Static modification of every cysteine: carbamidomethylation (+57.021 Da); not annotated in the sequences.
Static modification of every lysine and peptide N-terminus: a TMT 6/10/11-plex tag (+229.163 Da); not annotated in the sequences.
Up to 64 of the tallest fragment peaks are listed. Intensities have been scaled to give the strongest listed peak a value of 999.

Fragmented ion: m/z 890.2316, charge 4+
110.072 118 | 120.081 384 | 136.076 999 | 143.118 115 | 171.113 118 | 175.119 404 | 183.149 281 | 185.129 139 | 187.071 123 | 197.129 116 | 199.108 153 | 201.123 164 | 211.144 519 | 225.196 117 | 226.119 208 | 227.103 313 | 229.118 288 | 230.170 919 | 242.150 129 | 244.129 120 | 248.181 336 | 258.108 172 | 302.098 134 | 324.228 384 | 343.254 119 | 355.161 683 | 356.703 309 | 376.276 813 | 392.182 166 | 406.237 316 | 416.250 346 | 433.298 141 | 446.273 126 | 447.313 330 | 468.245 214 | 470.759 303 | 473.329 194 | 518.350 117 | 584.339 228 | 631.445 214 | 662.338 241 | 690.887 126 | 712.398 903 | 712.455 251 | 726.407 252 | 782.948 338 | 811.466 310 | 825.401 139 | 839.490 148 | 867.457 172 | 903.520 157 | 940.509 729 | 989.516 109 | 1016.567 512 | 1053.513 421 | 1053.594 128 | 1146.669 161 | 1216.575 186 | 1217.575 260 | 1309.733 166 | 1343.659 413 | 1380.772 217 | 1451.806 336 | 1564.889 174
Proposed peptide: WPAQVELADDATPEQILAAYATEVDRVK
Conf.: very high, 99%
Calculated mass: 3556.8819 Da | Error: +4.3 ppm | Share of listed intensity explained: 51% | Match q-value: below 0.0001 | Neutral mass: 3556.897 Da
Peak identities:
110.072 118 = ? | 120.081 384 = ? | 136.076 999 = Imm-Y | 143.118 115 = ? | 171.113 118 = ? | 175.119 404 = ? | 183.149 281 = ? | 185.129 139 = ? | 187.071 123 = ? | 197.129 116 = ? | 199.108 153 = ? | 201.123 164 = ? | 211.144 519 = ? | 225.196 117 = ? | 226.119 208 = ? | 227.103 313 = ? | 229.118 288 = ? | 230.170 919 = cleaved tag | 242.150 129 = ? | 244.129 120 = ? | 248.181 336 = ? | 258.108 172 = ? | 302.098 134 = internal ADD | 324.228 384 = ? | 343.254 119 = ? | 355.161 683 = internal PEQ | 356.703 309 = ? | 376.276 813 = y1+ | 392.182 166 = ? | 406.237 316 = ? | 416.250 346 = b1+ | 433.298 141 = ? | 446.273 126 = ? | 447.313 330 = ? | 468.245 214 = internal PEQI | 470.759 303 = ? | 473.329 194 = ? | 518.350 117 = ? | 584.339 228 = b3+ | 631.445 214 = y3+ | 662.338 241 = ? | 690.887 126 = y10++ | 712.398 903 = b4+ | 712.455 251 = ? | 726.407 252 = y11++ | 782.948 338 = y12++ | 811.466 310 = b5+ | 825.401 139 = ? | 839.490 148 = y13++ | 867.457 172 = ? | 903.520 157 = y14++ | 940.509 729 = b6+ | 989.516 109 = ? | 1016.567 512 = y16++ | 1053.513 421 = ? | 1053.594 128 = b7+ | 1146.669 161 = y8+ | 1216.575 186 = ? | 1217.575 260 = ? | 1309.733 166 = y9+ | 1343.659 413 = ? | 1380.772 217 = y10+ | 1451.806 336 = y11+ | 1564.889 174 = y12+

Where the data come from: Source species: Synechococcus elongatus PCC 7942 = FACHB-805. Sample conditions: strain: PCC 7942. Protein cleavage by trypsin. MS used: Q Exactive HF.